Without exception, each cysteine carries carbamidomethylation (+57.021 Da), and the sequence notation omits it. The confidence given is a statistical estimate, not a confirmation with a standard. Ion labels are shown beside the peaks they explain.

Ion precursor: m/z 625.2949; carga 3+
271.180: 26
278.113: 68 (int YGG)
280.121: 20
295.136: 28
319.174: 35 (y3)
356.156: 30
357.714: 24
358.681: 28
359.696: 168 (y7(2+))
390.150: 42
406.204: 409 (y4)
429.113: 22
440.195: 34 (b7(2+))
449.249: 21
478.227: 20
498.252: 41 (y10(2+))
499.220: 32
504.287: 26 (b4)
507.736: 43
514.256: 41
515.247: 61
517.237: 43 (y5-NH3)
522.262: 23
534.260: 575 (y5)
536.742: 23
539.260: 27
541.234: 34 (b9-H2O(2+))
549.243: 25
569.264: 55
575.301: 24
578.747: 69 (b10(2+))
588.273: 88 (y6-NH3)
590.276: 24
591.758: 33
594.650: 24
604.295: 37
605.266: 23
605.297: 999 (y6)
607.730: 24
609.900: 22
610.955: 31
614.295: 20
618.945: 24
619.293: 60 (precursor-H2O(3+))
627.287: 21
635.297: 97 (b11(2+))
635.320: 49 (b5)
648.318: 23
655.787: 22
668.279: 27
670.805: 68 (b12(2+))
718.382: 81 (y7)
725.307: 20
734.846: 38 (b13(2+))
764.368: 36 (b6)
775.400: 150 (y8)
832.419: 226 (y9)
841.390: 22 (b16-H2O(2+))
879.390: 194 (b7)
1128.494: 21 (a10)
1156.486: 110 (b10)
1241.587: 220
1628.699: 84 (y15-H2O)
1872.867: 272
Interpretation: VKEFMEDYGGIAQSSGR
Confidence in the match: 99%
Runners-up: n/a
Chemical formula: C80H124N22O28S | Calculated mass: 1872.8676 Da | Explained intensity: 72% | Backbone bonds with an ion: 11 of 16 | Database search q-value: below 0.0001 | Species: Akkermansia muciniphila | Measured neutral mass: 1872.863 Da

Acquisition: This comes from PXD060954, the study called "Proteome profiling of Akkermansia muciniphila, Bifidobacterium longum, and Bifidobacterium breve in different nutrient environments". Biological source: Akkermansia muciniphila ATCC BAA-835. Conditions of this sample: strain: ATCC BAA-835; treatment: monoculture; medium: BHI base medium; material: cell pellet; time: 24 h. Proteins were subjected to digestion with trypsin. The mass spectrometer was timsTOF Pro.